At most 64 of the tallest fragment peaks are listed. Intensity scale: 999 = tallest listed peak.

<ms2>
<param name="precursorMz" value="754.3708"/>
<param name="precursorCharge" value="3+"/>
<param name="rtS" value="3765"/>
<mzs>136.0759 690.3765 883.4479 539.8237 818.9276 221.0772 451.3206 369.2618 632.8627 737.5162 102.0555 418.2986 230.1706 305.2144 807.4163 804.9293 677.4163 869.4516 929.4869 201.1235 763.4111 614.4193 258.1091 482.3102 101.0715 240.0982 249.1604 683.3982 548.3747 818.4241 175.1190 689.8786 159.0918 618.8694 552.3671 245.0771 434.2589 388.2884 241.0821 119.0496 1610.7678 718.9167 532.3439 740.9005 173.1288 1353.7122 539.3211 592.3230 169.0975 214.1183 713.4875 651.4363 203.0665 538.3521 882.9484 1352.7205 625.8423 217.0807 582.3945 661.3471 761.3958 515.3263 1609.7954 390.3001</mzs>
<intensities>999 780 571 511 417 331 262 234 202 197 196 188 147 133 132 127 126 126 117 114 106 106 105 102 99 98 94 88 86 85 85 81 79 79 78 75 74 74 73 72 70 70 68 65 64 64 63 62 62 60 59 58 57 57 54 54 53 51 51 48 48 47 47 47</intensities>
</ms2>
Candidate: (+304.21)-ESASQPAENNPAMDLINR, 90%
Error: -7.6 ppm
Share of listed intensity explained: 12%
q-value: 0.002
Order not shown by the fragments: S2-A3, S4-Q5, P6-N10, P11-A12, M13-D14, L15-N17
Ion assignments: 101.07 is Imm-Q; 102.06 is Imm-E; 175.12 is y1; 305.21 is cleaved tag; 434.26 is b1; 515.33 is y4; 592.32 is b3; 661.35 is b4-18; 761.40 is y6; 807.42 is b5; 929.49 is y8

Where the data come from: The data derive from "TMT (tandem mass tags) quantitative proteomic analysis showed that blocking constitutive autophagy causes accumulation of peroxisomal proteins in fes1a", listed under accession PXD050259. The sample was sourced from Arabidopsis thaliana. Recorded for this sample: material: seedlings; medium: MS solid medium. Digestion of the proteins employed trypsin. Spectra from Q Exactive HF, fragmentation method HCD.